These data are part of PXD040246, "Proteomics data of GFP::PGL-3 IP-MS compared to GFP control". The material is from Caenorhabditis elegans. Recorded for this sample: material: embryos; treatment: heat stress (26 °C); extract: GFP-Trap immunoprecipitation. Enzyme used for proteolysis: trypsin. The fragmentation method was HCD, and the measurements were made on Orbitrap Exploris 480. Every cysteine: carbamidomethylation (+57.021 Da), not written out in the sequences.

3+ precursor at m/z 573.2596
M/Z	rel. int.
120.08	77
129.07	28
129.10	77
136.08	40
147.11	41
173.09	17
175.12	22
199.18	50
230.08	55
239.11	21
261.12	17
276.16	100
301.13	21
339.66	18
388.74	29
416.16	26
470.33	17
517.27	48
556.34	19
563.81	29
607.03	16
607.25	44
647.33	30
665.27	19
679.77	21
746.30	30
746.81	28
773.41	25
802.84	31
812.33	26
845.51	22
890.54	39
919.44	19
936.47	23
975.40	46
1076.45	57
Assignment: ILDYHTYFCNDTR (0.99)
Mods: only the fixed ones
Formula: C76H108N20O24S
Monoisotopic mass: 1716.7566 Da
Mass error: +0.2 ppm
Explained intensity: 56%
Bond coverage: 9 of 12
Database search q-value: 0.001
Order not shown by the fragments: D3-Y4, C9-D11
Marked peaks: imm(F) (120.08), imm(Y) (136.08), y1 (175.12), a2 (199.18), int(ND) (230.08), int(HT) (239.11), y2 (276.16), int(YH) (301.13), int(DYH) (416.16), y9^2 (607.25), y5 (665.27), y10-18^2 (679.77), y11^2 (746.30), y12^2 (802.84), y6 (812.33), y7 (975.40), y8 (1076.45)